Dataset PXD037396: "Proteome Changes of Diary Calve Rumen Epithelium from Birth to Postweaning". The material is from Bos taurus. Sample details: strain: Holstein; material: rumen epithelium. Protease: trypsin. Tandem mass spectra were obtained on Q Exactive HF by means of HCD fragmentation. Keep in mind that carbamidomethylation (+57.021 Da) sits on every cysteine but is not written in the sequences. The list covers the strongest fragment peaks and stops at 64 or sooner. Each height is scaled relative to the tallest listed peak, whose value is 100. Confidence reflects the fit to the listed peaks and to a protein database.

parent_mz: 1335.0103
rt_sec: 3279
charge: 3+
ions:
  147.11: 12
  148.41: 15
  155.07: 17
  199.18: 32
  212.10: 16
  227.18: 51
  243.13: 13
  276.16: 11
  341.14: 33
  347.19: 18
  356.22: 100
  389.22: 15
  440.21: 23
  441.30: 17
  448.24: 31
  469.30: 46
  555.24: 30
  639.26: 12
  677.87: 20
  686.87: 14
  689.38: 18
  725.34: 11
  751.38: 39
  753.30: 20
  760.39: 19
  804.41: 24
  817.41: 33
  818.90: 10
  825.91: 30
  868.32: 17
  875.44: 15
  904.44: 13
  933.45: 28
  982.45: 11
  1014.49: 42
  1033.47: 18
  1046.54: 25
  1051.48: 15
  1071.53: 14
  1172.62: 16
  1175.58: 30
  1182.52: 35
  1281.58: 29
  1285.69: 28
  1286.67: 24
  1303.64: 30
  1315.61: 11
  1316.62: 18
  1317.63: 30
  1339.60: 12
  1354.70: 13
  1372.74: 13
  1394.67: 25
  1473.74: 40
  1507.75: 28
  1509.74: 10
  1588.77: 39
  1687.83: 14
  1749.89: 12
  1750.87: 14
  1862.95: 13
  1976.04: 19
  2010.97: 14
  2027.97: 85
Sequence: ILEIPYKGEELSM(+15.99)MVLLPNEVDGLQELEDQLTAEK - 80% or ILEIPYKGEELSMM(+15.99)VLLPNEVDGLQELEDQLTAEK - 20%
Positional isomers that this scan does not fully resolve.
Measured neutral mass: 4002.009 Da
Identified fragments, taking the likeliest candidate: 147.11: y1+, 276.16: y2+, 347.19: y3+, 448.24: y4+, 689.38: y6+, 804.41: y7+, 933.45: y8+, 1046.54: y9+, 1175.58: y10+, 1303.64: y11+, 1473.74: y13+, 1588.77: y14+, 1687.83: y15+, 2027.97: y18+, 1014.49: y18++, 227.18: b2+, 356.22: b3+, 469.30: b4+, 1172.62: b10+, 1285.69: b11+, 1372.74: b12+, 686.87: b12++, 760.39: b13++, 825.91: b14++, 1749.89: b15+, 875.44: b15++, 1862.95: b16+, 1976.04: b17+, 677.87: b12-H2O++, 751.38: b13-H2O++, 199.18: a2+, 441.30: a4+, 212.10: int(PN), 243.13: int(LE), 341.14: int(PNE), 389.22: int(PYK), 440.21: int(PNEV), 555.24: int(PNEVD)